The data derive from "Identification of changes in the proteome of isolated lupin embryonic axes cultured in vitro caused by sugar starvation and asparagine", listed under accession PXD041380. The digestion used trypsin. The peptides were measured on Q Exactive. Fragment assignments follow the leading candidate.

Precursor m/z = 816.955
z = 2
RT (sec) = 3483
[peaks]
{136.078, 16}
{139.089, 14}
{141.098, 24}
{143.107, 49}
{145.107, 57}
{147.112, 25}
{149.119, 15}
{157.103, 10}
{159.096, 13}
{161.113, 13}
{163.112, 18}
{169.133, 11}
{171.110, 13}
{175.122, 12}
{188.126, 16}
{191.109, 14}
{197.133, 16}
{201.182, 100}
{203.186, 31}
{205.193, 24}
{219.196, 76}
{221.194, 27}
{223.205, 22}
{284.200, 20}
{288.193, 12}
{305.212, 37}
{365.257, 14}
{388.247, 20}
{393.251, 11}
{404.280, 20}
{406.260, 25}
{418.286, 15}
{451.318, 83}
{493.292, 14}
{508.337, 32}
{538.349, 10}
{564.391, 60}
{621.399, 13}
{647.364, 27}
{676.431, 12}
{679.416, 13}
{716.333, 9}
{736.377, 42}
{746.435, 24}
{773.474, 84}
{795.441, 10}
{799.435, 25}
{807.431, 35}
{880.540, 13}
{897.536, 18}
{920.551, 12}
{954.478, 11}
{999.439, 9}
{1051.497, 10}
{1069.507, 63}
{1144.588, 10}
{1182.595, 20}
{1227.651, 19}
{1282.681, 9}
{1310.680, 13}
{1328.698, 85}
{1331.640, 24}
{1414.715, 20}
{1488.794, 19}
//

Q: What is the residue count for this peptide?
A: Peptide length = 10 residues.

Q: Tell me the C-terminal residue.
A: It is lysine (K).

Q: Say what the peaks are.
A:
| m/z | ion |
|---|---|
| 451.32 | y1 +K(itraq8) |
| 897.54 | y5 |
| 1227.65 | y9 |
| 406.26 | b1 +(itraq8)-T |
| 493.29 | b2 +S |
| 736.38 | b5 +AGD |
| 954.48 | b7 +AF |
| 1069.51 | b8 +D |
| 1182.60 | b9 +I |
| 1051.50 | b8-H2O |
| 305.21 | tag ion |

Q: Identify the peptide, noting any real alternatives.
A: (itraq8)-TSAGDAFDIK(itraq8)
Match probability: 0.99
Other possibilities: n/a

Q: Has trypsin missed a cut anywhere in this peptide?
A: Zero missed sites.

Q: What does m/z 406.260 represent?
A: m/z 406.260 is labelled b1, which refers to the first residue (T), charge 1+.

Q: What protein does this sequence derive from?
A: Methylthioribose-1-phosphate isomerase (Lalb_Chr11g0074191, A0A6A5P4M4, Lupinus albus), residues 359 to 368.

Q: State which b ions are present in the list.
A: b1, b2, b5, b7, b8 and b9.